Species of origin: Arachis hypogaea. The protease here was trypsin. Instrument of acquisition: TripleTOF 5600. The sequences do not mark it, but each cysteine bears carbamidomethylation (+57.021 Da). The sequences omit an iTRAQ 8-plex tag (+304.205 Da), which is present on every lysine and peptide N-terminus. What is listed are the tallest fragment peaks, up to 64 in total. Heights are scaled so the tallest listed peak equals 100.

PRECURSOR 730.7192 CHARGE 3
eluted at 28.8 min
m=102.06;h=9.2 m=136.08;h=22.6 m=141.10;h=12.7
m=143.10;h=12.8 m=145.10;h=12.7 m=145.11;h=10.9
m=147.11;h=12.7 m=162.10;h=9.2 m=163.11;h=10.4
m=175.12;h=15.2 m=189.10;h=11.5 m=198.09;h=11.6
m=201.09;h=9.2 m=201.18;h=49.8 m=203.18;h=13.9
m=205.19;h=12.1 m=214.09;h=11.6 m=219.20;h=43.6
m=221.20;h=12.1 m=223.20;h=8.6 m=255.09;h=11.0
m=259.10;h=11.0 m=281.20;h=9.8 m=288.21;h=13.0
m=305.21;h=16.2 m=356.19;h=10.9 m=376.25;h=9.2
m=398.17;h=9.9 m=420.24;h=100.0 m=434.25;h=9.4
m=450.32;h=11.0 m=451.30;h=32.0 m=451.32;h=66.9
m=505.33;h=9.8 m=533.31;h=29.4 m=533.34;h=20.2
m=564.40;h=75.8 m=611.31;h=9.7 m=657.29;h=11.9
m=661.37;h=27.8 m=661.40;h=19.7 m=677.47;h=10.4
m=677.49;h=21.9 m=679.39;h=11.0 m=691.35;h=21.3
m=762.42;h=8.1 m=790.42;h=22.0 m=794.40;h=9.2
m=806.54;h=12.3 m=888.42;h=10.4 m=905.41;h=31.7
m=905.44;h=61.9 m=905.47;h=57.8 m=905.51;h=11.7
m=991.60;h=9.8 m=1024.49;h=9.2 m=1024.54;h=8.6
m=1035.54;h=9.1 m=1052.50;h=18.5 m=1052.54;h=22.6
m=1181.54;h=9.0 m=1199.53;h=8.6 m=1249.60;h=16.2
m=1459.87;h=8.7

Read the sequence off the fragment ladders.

Precursor m/z = 730.7192, charge = 3+, neutral mass = 2189.136 Da.

Reading the y ions from the C-terminus, with water plus a proton (19.018) as the start:
y1 451.32: +432.30 = K(+304.21)
y2 564.40: +113.08 = L/I
y3 677.49: +113.09 = L/I
y4 806.54: +129.05 = E
Last y ion to MH+: 1383.60 = unidentified residues

Starting from a proton (1.007), the b series reads from the N-terminus:
b1 420.24: +419.23 = D with the terminal +304.21
b2 533.31: +113.07 = L/I
b3 661.37: +128.06 = Q
b4 790.42: +129.05 = E
b5 905.44: +115.02 = D
b6 1052.50: +147.06 = F
b7 1199.53: +147.03 = M(+15.99)

Given the precursor mass, the b ion at 1199.53 and the y ion at 806.54 break bonds that are 185.08 apart: tentatively A + N, or G + Q, order unknown

Sequence with mass gaps: DLQEDFM(ox){185.08}ELLK. L = Leu or Ile.

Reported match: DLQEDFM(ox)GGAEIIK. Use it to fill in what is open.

The gap of 185.08 is GGA, calculated 185.080.
The peptide's calculated mass is 2189.150 Da.

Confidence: near certain
Assignments: 451.32 y1; 564.40 y2; 677.49 y3; 806.54 y4; 991.60 y7; 420.24 b1; 533.31 b2; 661.37 b3; 790.42 b4; 905.44 b5; 1052.50 b6; 1199.53 b7; 888.42 b5-NH3; 1181.54 b7-H2O; 505.33 a2; 762.42 a4; 102.06 E immonium; 305.21 cleaved tag